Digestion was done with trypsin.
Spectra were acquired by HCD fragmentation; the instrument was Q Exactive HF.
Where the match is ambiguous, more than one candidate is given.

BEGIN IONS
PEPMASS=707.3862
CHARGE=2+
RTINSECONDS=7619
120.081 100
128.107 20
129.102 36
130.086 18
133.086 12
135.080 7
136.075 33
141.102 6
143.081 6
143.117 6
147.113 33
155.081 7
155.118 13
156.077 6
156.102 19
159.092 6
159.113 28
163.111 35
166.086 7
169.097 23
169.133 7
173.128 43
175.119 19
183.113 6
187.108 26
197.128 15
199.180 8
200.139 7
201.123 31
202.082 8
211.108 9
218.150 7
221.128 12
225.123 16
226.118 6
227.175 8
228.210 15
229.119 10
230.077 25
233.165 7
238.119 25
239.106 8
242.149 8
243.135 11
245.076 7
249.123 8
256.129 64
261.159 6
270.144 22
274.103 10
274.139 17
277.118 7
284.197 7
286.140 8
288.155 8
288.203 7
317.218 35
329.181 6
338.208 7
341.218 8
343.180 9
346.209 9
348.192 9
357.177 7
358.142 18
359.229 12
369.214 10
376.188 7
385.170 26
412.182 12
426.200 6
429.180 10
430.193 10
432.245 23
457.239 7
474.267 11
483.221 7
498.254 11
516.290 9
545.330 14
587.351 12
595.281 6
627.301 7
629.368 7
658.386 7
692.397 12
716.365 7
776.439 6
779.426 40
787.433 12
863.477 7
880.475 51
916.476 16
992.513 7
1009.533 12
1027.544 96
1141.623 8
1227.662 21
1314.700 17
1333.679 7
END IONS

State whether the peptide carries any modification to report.
No, nothing to report.

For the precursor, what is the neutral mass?
In daltons, 1412.758, from (m/z − 1.00728) × 2.

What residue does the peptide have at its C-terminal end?
K, lysine.

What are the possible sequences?
- VSSIFTSFLDGLK (0.99)

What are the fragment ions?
{"120.08": "imm F", "129.10": "y_1-H2O", "130.09": "y_1-NH3", "147.11": "y_1", "159.11": "a_2", "169.10": "b_2-H2O", "173.13": "SI-CO internal", "183.11": "SI-H2O internal", "187.11": "b_2", "201.12": "SI internal", "221.13": "FT-CO internal", "229.12": "LD internal", "233.17": "IF-CO internal", "249.12": "FT internal", "256.13": "b_3-H2O", "261.16": "IF internal", "270.14": "SSI-H2O internal", "274.14": "b_3", "286.14": "LDG internal", "288.16": "SSI internal", "317.22": "y_3", "348.19": "SIF internal", "369.21": "b_4-H2O", "376.19": "FLD internal", "432.25": "y_4", "483.22": "FTSF internal", "545.33": "y_5", "692.40": "y_6", "779.43": "y_7", "880.48": "y_8", "1009.53": "y_9-H2O", "1027.54": "y_9", "1227.66": "y_11", "1314.70": "y_12"}